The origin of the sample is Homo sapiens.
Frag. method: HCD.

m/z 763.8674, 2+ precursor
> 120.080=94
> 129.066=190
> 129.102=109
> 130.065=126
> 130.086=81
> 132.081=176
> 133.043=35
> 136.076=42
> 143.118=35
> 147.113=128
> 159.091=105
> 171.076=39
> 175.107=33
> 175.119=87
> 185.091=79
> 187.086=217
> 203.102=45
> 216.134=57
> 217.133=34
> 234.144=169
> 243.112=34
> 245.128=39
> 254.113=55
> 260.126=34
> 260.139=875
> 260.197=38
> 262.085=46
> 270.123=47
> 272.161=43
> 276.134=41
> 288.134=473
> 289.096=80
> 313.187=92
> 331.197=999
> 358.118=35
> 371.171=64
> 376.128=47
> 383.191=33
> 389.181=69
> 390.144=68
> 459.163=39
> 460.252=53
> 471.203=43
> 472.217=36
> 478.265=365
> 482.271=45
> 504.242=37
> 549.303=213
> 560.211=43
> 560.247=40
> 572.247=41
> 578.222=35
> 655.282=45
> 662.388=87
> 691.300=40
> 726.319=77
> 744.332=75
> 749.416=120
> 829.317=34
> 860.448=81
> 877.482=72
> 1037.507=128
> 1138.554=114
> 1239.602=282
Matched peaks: 120.080 [F immonium], 129.102 [y1-H2O], 130.086 [y1-NH3], 133.043 [C(cam) immonium], 147.113 [y1], 159.091 [W immonium], 175.107 [int TT-CO], 185.091 [int PS], 203.102 [int TT], 216.134 [y2-H2O], 217.133 [int FP-CO], 234.144 [y2], 245.128 [int FP], 260.139 [a2], 262.085 [int TC[+57.0215]], 270.123 [b2-H2O], 272.161 [int SIA], 288.134 [b2], 289.096 [int C[+57.0215]Q], 313.187 [y3-H2O], 331.197 [y3], 358.118 [int C[+57.0215]QS-H2O], 371.171 [b3-H2O], 376.128 [int C[+57.0215]QS], 389.181 [b3], 390.144 [int TC[+57.0215]Q], 460.252 [y4-H2O], 472.217 [b4-H2O], 478.265 [y4], 549.303 [y5], 662.388 [y6], 749.416 [y7], 860.448 [y8-NH3], 877.482 [y8], 1037.507 [y9], 1138.554 [y10], 1239.602 [y11]
Match: TWTTC[+57.0215]QSIAFPSK (99%)
Modified residues: carbamidomethylation on C5
Elemental formula: C68H103N17O21S
Mass error: -2.1 ppm
Backbone bonds with an ion: 11 of 12
Protein match: Myelin proteolipid protein (PLP1, P60201)
Location: 180-192
Organism: Homo sapiens
Neutral mass: 1525.720 Da
Residues whose order the peaks leave open: T1-W2